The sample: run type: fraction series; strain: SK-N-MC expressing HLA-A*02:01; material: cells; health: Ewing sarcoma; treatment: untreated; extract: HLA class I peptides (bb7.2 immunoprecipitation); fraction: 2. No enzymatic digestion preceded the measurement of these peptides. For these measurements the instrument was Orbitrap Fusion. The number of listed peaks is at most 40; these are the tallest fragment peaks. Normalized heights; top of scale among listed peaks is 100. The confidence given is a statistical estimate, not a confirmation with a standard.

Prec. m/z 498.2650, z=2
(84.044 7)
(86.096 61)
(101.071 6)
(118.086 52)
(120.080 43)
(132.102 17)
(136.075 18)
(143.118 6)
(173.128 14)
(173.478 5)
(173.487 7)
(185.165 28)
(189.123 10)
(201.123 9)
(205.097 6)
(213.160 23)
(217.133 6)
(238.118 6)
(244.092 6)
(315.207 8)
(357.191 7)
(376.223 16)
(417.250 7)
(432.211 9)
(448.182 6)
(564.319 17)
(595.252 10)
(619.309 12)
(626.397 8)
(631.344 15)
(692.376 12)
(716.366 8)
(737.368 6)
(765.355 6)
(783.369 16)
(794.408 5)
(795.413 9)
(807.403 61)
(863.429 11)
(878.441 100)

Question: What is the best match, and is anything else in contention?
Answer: VLFGFQDAV
Probability correct: 0.99

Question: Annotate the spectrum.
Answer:
- imm(Q-NH3), 84.044
- imm(L/I), 86.096
- imm(Q), 101.071
- y1, 118.086
- imm(F), 120.080
- a2, 185.165
- y2, 189.123
- int. FG, 205.097
- b2, 213.160
- int. QD, 244.092
- b4, 417.250
- y4, 432.211
- int. GFQD, 448.182
- b5, 564.319
- b6, 692.376
- y7-H2O, 765.355
- y7, 783.369
- b7, 807.403
- b8, 878.441
Another precursor seems to contribute: SLYPSAPFL (2+, m/z 497.77): y1 132.102, b2 201.123, y3 376.223, b6 619.309, y6 631.344, b7 716.366, y7 794.408, b8 863.429